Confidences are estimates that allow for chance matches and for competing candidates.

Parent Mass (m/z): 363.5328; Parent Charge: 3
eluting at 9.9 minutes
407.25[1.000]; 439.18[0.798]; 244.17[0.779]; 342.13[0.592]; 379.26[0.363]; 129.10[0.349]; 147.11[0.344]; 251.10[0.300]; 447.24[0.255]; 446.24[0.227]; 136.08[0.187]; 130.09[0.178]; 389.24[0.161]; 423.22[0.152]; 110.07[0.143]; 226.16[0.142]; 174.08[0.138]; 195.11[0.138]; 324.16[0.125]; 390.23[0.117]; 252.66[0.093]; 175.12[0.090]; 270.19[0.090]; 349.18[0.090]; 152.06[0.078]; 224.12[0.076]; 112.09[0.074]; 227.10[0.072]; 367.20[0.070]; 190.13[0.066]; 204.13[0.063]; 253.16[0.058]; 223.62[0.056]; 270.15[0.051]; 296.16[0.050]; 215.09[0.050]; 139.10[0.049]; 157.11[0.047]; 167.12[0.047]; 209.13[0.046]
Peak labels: Imm-H 110.07, Imm-R-NH3 112.09, y1-H2O 129.10, y1-NH3 130.09, y1 147.11, PP-CO internal 167.12, PP internal 195.11, b3^2 204.13, y2-H2O 226.16, PE internal 227.10, y2 244.17, b4^2 252.66, b2-NH3 253.16, b2 270.19, PPE internal 324.16, PED internal 342.13, a3 379.26, b3-H2O 389.24, b3 407.25, b7^2 423.22, PPED internal 439.18
Peptide call: RLHPPEDPK (99%)
Molecular formula: C48H77N15O14
Bond coverage: 5 of 8
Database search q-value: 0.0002
Protein: Zinc finger protein DPF3 (DPF3, Q92784)
Position in protein: 84-92
Species: Homo sapiens
Measured neutral mass: 1087.577 Da
Order not shown by the fragments: R1-L2, P5-D7

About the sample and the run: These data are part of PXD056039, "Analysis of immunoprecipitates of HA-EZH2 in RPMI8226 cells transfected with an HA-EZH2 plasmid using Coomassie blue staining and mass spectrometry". Species of origin: Homo sapiens. Recorded for this sample: strain: RPMI8226; material: myeloma cell line immunoprecipitate; genotype: transfected with HA-EZH2 plasmid; treatment: anti-HA immunoprecipitation (bait HA-EZH2); extract: anti-HA immunoprecipitate, SDS-PAGE gel band, trypsin digest. Digestion of the proteins employed trypsin. Fragmentation: HCD; instrument: LTQ Orbitrap.